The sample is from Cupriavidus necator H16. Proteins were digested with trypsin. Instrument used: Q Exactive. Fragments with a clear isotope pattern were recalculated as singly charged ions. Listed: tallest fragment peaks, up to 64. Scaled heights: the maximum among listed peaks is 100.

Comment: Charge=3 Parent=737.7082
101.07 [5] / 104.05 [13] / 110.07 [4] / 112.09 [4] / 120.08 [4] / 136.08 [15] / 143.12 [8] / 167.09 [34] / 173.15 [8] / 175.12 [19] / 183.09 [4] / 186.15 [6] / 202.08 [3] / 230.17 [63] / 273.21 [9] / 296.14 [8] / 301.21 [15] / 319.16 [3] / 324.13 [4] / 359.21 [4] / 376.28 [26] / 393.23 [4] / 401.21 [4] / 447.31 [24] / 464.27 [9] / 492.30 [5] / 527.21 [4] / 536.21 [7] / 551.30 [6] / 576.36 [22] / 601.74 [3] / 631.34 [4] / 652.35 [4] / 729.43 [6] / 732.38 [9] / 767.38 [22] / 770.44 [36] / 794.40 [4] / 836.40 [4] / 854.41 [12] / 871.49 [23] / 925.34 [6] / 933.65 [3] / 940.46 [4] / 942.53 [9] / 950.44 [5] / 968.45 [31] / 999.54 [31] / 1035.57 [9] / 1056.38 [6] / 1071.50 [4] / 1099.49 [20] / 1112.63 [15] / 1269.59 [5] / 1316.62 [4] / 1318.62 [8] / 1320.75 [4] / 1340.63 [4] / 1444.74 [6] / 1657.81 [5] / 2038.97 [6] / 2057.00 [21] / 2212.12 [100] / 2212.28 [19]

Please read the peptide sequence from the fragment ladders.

The precursor's neutral mass is 2210.103 Da, given m/z 737.7082 and charge 3+.

y series, read from the C-terminus, beginning at water plus a proton (19.018):
y1 376.28: +357.26 = K(+229.16)
y2 447.31: +71.03 = A
y3 576.36: +129.05 = E
y4 770.44: +194.08 = H(+57.02)
y5 871.49: +101.05 = T
y6 942.53: +71.04 = A
y7 999.54: +57.01 = G
y8 1112.63: +113.09 = L/I
y ion 1444.74: +332.11 = a gap of unknown composition
Spacing between the final y ion and MH+: 766.37 = a gap of unknown composition

b ions read from the N-terminal end; the starting point is a proton (1.007):
b1 301.21: +300.20 = A with the terminal +229.16
b2 464.27: +163.06 = Y
b3 551.30: +87.03 = S
b4 652.35: +101.05 = T
b5 767.38: +115.03 = D
b6 854.41: +87.03 = S
b7 968.45: +114.04 = N
b8 1099.49: +131.04 = M
b10 1269.59: +170.10 = maybe A + V, or G + L/I; order not shown
b11 1340.63: +71.04 = A

The matching sequence is (tmt)-AYSTDSNMLGATH(cam)EAK(tmt), which has a calculated mass of 2210.104 Da. Telling L from I takes more than these masses.

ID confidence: 0.90
Annotation: y1 at 376.28; y2 at 447.31; y3 at 576.36; y4 at 770.44; y5 at 871.49; y6 at 942.53; y7 at 999.54; y8 at 1112.63; y11 at 1444.74; b1 at 301.21; b2 at 464.27; b3 at 551.30; b4 at 652.35; b5 at 767.38; b6 at 854.41; b7 at 968.45; b8 at 1099.49; b10 at 1269.59; b11 at 1340.63; b6-H2O at 836.40; b7-H2O at 950.44; a1 at 273.21; a7 at 940.46; a8 at 1071.50; int(SN) at 202.08; int(TH(cam)) at 296.14; int(H(cam)E) at 324.13; imm M at 104.05; imm H at 110.07; imm Y at 136.08; whole tag at 230.17